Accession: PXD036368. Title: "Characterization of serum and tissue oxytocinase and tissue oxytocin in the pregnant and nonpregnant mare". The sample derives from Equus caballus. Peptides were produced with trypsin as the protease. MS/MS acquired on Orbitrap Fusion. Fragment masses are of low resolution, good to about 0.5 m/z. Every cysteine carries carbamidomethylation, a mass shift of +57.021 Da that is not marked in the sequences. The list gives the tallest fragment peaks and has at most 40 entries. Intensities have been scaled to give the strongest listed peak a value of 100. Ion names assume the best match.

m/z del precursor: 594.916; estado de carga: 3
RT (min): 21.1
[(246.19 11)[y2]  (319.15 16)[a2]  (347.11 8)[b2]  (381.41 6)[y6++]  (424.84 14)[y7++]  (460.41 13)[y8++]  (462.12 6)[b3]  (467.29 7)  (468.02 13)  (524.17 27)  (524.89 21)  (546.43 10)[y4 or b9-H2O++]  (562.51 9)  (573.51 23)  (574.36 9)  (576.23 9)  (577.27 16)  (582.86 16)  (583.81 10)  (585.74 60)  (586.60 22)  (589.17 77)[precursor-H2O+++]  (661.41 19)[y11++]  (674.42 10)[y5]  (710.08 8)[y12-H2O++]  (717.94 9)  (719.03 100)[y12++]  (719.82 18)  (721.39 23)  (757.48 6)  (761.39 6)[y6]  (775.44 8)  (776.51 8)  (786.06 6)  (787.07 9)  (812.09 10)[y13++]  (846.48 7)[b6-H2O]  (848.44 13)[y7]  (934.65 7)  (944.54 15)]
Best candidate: CWDECLASSQYHAR
Posterior probability: 99%
Mods: only the fixed ones; Formula: C74H107N23O25S2; Calculated mass: 1781.7250 Da; Matched intensity: 49%